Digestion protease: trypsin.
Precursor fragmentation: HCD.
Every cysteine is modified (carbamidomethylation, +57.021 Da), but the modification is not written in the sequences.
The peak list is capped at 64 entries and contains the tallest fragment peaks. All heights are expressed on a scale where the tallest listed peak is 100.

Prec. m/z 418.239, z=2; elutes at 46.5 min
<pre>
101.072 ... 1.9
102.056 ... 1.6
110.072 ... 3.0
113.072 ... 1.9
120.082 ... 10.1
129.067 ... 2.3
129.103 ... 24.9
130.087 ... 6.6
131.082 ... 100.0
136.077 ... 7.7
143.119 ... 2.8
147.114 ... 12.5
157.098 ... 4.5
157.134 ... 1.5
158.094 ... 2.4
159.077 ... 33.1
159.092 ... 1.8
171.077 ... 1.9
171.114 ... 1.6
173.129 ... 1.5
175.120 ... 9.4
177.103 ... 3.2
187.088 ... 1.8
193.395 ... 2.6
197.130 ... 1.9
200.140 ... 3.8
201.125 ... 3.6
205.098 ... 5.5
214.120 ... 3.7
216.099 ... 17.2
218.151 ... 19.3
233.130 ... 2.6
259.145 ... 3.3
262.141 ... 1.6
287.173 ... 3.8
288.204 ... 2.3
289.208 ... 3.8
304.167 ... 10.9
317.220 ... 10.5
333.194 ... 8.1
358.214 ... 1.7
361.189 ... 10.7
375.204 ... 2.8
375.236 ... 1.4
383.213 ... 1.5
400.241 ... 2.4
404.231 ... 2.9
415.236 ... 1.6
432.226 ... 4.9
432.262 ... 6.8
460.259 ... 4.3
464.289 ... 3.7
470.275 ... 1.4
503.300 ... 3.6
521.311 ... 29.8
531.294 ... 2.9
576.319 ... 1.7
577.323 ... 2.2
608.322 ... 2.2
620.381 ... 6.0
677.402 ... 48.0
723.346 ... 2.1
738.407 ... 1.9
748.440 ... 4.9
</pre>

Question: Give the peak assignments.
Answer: 147.114 [y1], 218.151 [y2], 317.220 [y3], 464.289 [y4], 521.311 [y5], 620.381 [y6], 677.402 [y7], 748.440 [y8], 159.077 [b2], 216.099 [b3], 129.103 [y1-H2O], 130.087 [y1-NH3], 200.140 [y2-H2O], 201.125 [y2-NH3], 131.082 [a2], 101.072 [AG-CO internal], 129.067 [AG internal], 143.119 [VA-CO internal], 157.098 [GV internal], 171.114 [VA internal], 177.103 [GF-CO internal], 205.098 [GF internal], 214.120 [GVG internal], 304.167 [VGF internal], 361.189 [GVGF internal], 375.204 [GFVA internal], 120.082 [imm. F]

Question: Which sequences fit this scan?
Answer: SAGVGFVAK
How sure: 99%

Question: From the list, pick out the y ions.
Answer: y1, y2, y3, y4, y5, y6, y7 and y8.

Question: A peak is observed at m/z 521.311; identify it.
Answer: The ion at m/z 521.311 is y5, corresponding to the last 5 residues (GFVAK), charge 1+.

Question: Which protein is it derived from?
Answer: Leukotriene B4 receptor 1 (LTB4R, Q15722), residues 295 to 303.

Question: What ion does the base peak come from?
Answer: The ion at m/z 131.082 is a2, corresponding to the first 2 residues (SA), charge 1+, minus CO.